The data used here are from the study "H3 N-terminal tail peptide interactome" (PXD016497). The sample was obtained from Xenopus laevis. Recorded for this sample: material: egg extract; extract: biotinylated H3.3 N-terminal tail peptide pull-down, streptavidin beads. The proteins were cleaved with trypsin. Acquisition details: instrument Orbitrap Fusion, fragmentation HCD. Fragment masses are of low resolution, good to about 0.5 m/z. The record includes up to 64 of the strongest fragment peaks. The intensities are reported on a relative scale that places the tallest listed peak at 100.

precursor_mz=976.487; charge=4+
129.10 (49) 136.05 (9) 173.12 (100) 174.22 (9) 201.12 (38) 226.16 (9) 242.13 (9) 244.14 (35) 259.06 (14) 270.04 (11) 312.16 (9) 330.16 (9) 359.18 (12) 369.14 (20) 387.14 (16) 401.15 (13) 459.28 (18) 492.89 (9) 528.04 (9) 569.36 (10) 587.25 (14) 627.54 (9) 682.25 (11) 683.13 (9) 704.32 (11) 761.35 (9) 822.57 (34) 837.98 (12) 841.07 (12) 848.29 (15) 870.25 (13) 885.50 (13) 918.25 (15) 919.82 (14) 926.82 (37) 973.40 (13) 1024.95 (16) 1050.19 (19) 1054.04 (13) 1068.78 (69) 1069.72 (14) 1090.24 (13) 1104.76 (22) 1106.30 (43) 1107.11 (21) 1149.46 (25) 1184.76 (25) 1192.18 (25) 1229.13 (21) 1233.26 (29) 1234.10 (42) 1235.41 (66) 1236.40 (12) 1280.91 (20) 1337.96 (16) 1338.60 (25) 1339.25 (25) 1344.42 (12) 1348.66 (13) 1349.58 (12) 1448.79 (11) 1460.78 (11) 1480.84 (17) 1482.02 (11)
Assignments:
ion	m/z
Y immonium	136.05
a2	173.12
b2	201.12
y2-H2O	226.16
y2	244.14
b3-H2O	312.16
b3	330.16
y3	359.18
b4	459.28
b5-H2O	569.36
b5	587.25
y7	761.35
y22 3+	822.57
y8	848.29
y29 3+	1068.78
y30 3+	1106.30
y21 2+	1184.76
y32 3+	1192.18
b22 2+ or y33-H2O 3+	1229.13
y22 2+	1233.26
y33 3+	1235.41
y24 2+	1338.60
y12	1348.66
y12 isotope	1349.58
Ranking:
  SIEEQLGTEIKPIPSSIDKNLYVAEYHSESGEDKP (90%)
Molecular formula: C171H268N42O62
Bond coverage: 13 of 34
Protein match: ATP-dependent RNA helicase ddx6 (ddx6, P54824)
Protein positions: 447-481
Species: Xenopus laevis
Residues the ladder does not order: S1-I2, G7-K11, P12-I13, S15-V23, A24-H27, E29-E32, K34-P35